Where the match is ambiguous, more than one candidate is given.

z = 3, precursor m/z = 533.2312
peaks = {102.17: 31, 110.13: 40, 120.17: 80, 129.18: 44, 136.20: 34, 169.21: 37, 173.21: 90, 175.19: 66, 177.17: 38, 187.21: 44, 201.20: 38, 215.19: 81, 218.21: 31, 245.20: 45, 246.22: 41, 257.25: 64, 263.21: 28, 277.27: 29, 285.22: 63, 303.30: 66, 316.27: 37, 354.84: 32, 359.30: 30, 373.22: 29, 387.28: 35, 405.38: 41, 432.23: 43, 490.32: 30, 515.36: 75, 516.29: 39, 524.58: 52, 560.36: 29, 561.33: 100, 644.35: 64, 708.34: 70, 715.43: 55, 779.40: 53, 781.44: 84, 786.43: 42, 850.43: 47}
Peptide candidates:
* VDEAGFEAAM(ox)EEQR (confidence 0.99)
Formula: C65H100N18O27S | Calculated mass: 1596.6726 Da | Error: -0.5 ppm | Intensity explained: 40% | Bond coverage: 9 of 13 | Order not fixed by the main ion series: V1-D2, E3-F6
Interpreted peaks: 175.19: y1, 303.30: y2, 432.23: y3, 561.33: y4, 708.34: y5, 779.40: y6, 850.43: y7, 490.32: y8++, 215.19: b2, 285.22: y2-H2O, 187.21: a2, 316.27: a3, 120.17: imm. F

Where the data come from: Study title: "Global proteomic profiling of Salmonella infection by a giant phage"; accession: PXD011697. Sample conditions: organism: Salmonella enterica serovar Typhimurium; material: cells; medium: M9CA medium with glucose. Digested with trypsin. MS instrument: Orbitrap Fusion Lumos. MS2 resolution: low (0.5 m/z tolerance).